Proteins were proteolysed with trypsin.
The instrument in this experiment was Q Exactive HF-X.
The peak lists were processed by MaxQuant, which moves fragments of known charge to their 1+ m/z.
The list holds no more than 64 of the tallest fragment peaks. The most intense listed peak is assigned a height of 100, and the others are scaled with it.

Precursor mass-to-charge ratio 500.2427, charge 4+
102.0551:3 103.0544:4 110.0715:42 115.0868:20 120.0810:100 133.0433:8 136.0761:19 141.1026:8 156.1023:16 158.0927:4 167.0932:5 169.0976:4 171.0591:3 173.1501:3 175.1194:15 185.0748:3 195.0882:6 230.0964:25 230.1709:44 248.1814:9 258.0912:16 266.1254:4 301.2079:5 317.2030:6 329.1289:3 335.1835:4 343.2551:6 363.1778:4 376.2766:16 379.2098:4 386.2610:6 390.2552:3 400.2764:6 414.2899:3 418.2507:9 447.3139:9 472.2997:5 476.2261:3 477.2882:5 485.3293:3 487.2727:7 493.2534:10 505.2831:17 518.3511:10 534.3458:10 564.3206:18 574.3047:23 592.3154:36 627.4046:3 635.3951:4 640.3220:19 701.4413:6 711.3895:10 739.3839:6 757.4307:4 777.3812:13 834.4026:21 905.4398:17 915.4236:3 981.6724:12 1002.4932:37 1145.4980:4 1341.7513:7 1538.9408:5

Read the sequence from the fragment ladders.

Neutral precursor mass: 1996.942 Da, from m/z 500.2427 at charge 4+.

From the C-terminus, the y series, with water plus one proton (19.018) as its origin:
y1 175.1194: +156.1016 = R
y3 379.2098: +204.0904 = possibly F + G (order not shown)
y4 493.2534: +114.0436 = N
y5 640.3220: +147.0686 = F
y6 777.3812: +137.0592 = H
y7 834.4026: +57.0214 = G
y8 905.4398: +71.0372 = A
y9 1002.4932: +97.0534 = P
The last y ion falls 995.46 short of MH+, which corresponds to a gap (residues unknown)

b ladder, starting at 1.007 for a proton, read from the N-terminus:
b1 317.2030: +316.1957 = S with the terminal +229.16
b2 418.2507: +101.0477 = T
b3 505.2831: +87.0324 = S
b4 592.3154: +87.0323 = S
b5 739.3839: +147.0685 = F

From b 739.3839, y 1002.4932 and the neutral mass: 257.08 = possibly C(+57.02) + P (order not shown)

That gives [TMT6plex]-STSSF[gap 257.08]PAGHFN[gap 204.0904]R; these steps do not settle the rest.

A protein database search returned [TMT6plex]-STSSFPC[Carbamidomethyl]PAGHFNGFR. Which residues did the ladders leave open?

Gap 257.08 -> PC[Carbamidomethyl] (257.083)
Gap 204.0904 -> GF (204.090)
Peptide mass: 1996.942 Da (calculated).

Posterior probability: 0.99
Explained peaks: {"y1+": 175.1194, "y3+": 379.2098, "y4+": 493.2534, "y5+": 640.3220, "y6+": 777.3812, "y7+": 834.4026, "y8+": 905.4398, "y9+": 1002.4932, "b1+": 317.2030, "b2+": 418.2507, "b3+": 505.2831, "b4+": 592.3154, "b5+": 739.3839, "y1-NH3+": 158.0927, "y4-NH3+": 476.2261, "y10-NH3+": 1145.4980, "b3-H2O+": 487.2727, "b4-H2O+": 574.3047, "a2+": 390.2552, "a3+": 477.2882, "a4+": 564.3206, "a5+": 711.3895, "internal PA-CO": 141.1026, "internal GH-CO": 167.0932, "internal PA": 169.0976, "internal GH": 195.0882, "internal PC[Carbamidomethyl]-CO": 230.0964, "internal PC[Carbamidomethyl]": 258.0912, "internal AGH": 266.1254, "internal C[Carbamidomethyl]PA": 329.1289, "internal PAGH": 363.1778, "imm(H)": 110.0715, "imm(F)": 120.0810, "imm(C(cam))": 133.0433, "cleaved tag": 230.1709}